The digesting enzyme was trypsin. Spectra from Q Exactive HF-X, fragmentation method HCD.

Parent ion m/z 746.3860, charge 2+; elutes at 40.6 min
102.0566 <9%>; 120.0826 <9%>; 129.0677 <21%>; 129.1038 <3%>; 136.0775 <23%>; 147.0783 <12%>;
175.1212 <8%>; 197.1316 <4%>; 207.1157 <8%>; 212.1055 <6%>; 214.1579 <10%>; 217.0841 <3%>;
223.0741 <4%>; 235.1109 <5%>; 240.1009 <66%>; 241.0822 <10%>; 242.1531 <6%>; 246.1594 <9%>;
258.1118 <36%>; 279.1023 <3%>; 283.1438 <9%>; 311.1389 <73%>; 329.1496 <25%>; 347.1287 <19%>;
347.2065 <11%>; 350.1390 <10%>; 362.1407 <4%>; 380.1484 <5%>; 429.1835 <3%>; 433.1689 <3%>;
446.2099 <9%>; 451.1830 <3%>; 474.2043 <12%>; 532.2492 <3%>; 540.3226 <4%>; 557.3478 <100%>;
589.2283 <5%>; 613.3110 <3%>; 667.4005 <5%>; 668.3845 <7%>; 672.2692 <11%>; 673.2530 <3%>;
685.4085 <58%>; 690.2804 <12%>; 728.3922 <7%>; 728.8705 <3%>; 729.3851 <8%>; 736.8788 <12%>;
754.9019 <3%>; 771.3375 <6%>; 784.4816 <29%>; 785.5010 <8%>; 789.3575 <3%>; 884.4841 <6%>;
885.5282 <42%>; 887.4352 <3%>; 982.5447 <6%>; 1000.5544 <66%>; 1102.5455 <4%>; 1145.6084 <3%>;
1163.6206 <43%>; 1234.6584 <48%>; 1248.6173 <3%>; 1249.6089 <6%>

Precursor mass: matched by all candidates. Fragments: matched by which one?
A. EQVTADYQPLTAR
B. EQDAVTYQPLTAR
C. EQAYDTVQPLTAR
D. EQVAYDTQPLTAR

The answer is C. b and y ions matched: 7 for A, 7 for B, 12 for C and 7 for D.

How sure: 0.99
Interpreted peaks: 175.1212: y1+, 246.1594: y2+, 347.2065: y3+, 557.3478: y5+, 685.4085: y6+, 784.4816: y7+, 885.5282: y8+, 1000.5544: y9+, 1163.6206: y10+, 1234.6584: y11+, 258.1118: b2+, 329.1496: b3+, 540.3226: y5-NH3+, 667.4005: y6-H2O+, 668.3845: y6-NH3+, 982.5447: y9-H2O+, 1145.6084: y10-H2O+, 240.1009: b2-H2O+, 241.0822: b2-NH3+, 311.1389: b3-H2O+, 474.2043: b4-H2O+, 589.2283: b5-H2O+, 690.2804: b6-H2O+, 789.3575: b7-H2O+, 102.0566: a1+, 207.1157: int. AY-CO, 217.0841: int. DT, 235.1109: int. AY, 279.1023: int. YD, 350.1390: int. AYD, 362.1407: int. YDT-H2O, 380.1484: int. YDT, 136.0775: immonium Y